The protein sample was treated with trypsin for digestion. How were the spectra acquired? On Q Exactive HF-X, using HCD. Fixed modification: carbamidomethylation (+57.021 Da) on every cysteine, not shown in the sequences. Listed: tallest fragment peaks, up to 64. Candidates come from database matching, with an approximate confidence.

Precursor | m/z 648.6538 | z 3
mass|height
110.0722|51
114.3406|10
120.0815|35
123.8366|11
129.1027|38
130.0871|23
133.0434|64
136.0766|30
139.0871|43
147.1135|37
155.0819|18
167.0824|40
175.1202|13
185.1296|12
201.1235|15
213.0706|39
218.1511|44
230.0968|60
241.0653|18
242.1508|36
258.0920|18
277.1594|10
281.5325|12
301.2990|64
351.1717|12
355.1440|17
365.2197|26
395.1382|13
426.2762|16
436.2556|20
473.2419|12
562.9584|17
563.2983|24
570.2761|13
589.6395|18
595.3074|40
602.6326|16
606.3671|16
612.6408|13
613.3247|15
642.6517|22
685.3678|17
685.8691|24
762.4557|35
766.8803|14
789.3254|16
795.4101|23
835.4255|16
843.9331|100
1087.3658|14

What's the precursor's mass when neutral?
1942.940 Da, which is the difference m/z − 1.00728 multiplied by 3.

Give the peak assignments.
y1 +K at 147.11 | y2 +A at 218.15 | y3 +F at 365.22 | y4 +A at 436.26 | y6 +GL at 606.37 | y8 +GV at 762.46 | y14^2+ at 685.37 | y16^2+ +GY at 795.41 | y17^2+ +P at 843.93 | y17^3+ at 562.96 | y18^3+ +P at 595.31 | b2 +CP at 258.09 | b3 +P at 355.14 | y1-H2O at 129.10 | y1-NH3 at 130.09 | y2-NH3 at 201.12 | y17-NH3^2+ at 835.43 | a1 at 133.04 | a2 at 230.10 | precursor-H2O^3+ at 642.65 | internal-PG at 155.08 | internal-LA at 185.13 | internal-GLA at 242.15 | immonium H at 110.07 | immonium F at 120.08 | immonium Y at 136.08 | y17^3+ 13C at 563.30 | y14^2+ 13C at 685.87

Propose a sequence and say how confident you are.
CPPGYSGPTHQGVGLAFAK
P(correct): 0.99